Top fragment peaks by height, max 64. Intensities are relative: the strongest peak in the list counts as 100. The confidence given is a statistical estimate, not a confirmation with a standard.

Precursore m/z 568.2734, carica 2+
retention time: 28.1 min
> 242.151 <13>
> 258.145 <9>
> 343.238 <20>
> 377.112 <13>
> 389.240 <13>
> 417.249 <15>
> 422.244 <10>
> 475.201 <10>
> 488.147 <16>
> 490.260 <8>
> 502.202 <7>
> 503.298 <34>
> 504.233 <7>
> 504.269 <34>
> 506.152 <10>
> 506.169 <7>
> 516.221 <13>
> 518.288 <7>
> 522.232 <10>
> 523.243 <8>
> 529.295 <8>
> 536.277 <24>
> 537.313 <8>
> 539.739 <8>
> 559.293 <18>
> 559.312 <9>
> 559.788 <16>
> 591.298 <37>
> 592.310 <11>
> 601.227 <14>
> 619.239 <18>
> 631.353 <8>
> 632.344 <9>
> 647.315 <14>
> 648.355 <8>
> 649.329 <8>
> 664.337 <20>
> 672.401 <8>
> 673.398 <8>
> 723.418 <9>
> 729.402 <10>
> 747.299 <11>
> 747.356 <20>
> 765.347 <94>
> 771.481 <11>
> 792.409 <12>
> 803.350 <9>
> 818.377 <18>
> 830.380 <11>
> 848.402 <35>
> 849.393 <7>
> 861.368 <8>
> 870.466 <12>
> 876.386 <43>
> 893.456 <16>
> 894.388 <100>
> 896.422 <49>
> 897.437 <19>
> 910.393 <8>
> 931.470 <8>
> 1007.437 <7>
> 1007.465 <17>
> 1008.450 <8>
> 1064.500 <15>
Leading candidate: AGLEC[Propionamide]SDIEK
Confidence: 0.99
Mods: propionamide on C5; Chemical formula: C46H78N12O19S; Precursor error: +8.4 ppm; Source protein: Kalirin (KALRN, O60229); Protein's organism: Homo sapiens; Precursor neutral mass: 1134.532 Da; Order not shown by the fragments: I8-K10
Ion assignments:
b(3)+	242.151
y(2)-H2O+	258.145
int(C[Propionamide]SD)	377.112
y(3)+	389.240
y(8)++	504.233
y(4)+	504.269
int(EC[Propionamide]SD)	506.152
y(5)+	591.298
b(7)+	747.299
y(6)+	765.347
y(7)-H2O+	876.386
y(7)+	894.388
y(8)+	1007.465
y(9)+	1064.500

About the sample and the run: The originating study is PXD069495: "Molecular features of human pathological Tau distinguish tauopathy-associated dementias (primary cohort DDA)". The sample under study is from Homo sapiens. Sample conditions: material: cerebral cortex; clinical group: Alzheimer disease; extract: sarkosyl-insoluble fraction. Protease used: trypsin. MS instrument: timsTOF Pro.